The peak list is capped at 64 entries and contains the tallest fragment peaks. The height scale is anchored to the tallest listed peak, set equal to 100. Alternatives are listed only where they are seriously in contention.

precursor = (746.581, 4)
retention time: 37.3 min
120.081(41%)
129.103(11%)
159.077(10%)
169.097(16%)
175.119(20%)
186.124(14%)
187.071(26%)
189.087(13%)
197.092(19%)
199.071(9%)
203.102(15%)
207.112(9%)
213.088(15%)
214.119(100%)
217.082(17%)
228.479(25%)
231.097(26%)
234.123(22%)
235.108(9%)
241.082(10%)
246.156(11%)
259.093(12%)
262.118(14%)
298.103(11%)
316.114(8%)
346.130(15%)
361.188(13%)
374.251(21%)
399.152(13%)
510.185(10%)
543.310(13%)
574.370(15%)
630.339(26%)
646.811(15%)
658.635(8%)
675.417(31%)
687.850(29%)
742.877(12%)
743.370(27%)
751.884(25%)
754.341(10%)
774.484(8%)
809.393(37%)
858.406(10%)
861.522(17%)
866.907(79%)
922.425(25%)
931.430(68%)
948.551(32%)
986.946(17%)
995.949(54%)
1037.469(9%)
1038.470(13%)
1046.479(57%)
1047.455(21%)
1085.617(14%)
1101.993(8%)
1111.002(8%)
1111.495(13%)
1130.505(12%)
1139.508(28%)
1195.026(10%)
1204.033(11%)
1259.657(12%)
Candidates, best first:
1) VNFSEEGETEEDDQDSSHSSVTTVKAR: 0.99
Mods: none
Intensity explained: 88%
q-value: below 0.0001
Protein match: Torsin-1A-interacting protein 1 (TOR1AIP1, Q5JTV8)
Protein positions: 212-238
Organism: Homo sapiens
Peak annotations:
120.081(41%) Imm-F
129.103(11%) unassigned
159.077(10%) int(EG-CO)
169.097(16%) unassigned
175.119(20%) y1
186.124(14%) a2
187.071(26%) int(EG)
189.087(13%) int(SE-CO)
197.092(19%) b2-NH3
199.071(9%) int(SE-H2O)
203.102(15%) int(TT)
207.112(9%) int(FS-CO)
213.088(15%) int(ET-H2O)
214.119(100%) b2
217.082(17%) int(SE)
228.479(25%) unassigned
231.097(26%) int(ET)
234.123(22%) int(NF-CO)
235.108(9%) int(FS)
241.082(10%) int(EE-H2O)
246.156(11%) y2
259.093(12%) int(EE)
262.118(14%) int(NF)
298.103(11%) int(EEG-H2O)
316.114(8%) int(EEG)
346.130(15%) unassigned
361.188(13%) b3
374.251(21%) y3
399.152(13%) unassigned
510.185(10%) unassigned
543.310(13%) y10²⁺
574.370(15%) y5
630.339(26%) y12²⁺
646.811(15%) unassigned
658.635(8%) unassigned
675.417(31%) y6
687.850(29%) y13²⁺
742.877(12%) y14-H2O²⁺
743.370(27%) y14-NH3²⁺
751.884(25%) y14²⁺
754.341(10%) unassigned
774.484(8%) y7
809.393(37%) y15²⁺
858.406(10%) y16-NH3²⁺
861.522(17%) y8
866.907(79%) y16²⁺
922.425(25%) y17-H2O²⁺
931.430(68%) y17²⁺
948.551(32%) y9
986.946(17%) y18-H2O²⁺
995.949(54%) y18²⁺
1037.469(9%) y19-H2O²⁺
1038.470(13%) unassigned
1046.479(57%) y19²⁺
1047.455(21%) unassigned
1085.617(14%) y10
1101.993(8%) y20-H2O²⁺
1111.002(8%) y20²⁺
1111.495(13%) y20²⁺ M+1
1130.505(12%) y21-H2O²⁺
1139.508(28%) y21²⁺
1195.026(10%) y22-H2O²⁺
1204.033(11%) y22²⁺
1259.657(12%) y12

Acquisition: Material from Homo sapiens was analysed. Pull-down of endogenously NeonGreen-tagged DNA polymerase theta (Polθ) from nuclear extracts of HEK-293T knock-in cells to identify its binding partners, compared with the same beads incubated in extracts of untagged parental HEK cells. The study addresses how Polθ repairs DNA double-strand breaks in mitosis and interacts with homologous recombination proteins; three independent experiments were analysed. Enzyme used for proteolysis: trypsin. Run on Orbitrap Exploris 480, fragmented with HCD.